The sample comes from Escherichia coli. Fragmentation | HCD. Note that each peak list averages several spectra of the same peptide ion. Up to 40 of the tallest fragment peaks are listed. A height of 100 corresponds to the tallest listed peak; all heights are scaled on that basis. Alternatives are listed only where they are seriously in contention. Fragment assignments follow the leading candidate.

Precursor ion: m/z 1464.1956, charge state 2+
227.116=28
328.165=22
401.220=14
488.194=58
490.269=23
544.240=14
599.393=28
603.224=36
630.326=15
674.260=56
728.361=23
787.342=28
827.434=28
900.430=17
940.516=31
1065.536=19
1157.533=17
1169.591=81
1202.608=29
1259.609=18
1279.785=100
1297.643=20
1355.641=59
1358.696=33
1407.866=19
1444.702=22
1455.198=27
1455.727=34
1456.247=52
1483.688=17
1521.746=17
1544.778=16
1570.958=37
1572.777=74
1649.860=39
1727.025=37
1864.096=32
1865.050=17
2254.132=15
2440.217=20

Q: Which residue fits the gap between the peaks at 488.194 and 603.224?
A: Spacing 115.030 -> aspartate (D), residue mass 115.027.

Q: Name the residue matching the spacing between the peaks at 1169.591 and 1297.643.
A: It works out to 128.052, which fits glutamine (Q) (residue mass 128.059).

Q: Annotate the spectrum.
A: 227.116 is y2 +AH; 328.165 is y3 +T; 488.194 is y4 +C(cam); 603.224 is y5 +D; 674.260 is y6 +A; 787.342 is y7 +L; 900.430 is y8 +L; 1157.533 is y11 +GAE; 1355.641 is y13 +PT; 1483.688 is y15 +GA; 544.240 is b4; 728.361 is b6 +LA; 827.434 is b7 +V; 940.516 is b8 +I; 1169.591 is b10 +ND; 1297.643 is b11 +Q; 1444.702 is b12 +F; 1572.777 is b14 +GA; 2254.132 is b21; 2440.217 is b23 +AD; 1544.778 is a14; 1455.198 is precursor-H2O++

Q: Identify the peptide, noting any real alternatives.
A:
1. EREELAVINDQFGAPTGAELLADC(cam)TAH - 0.99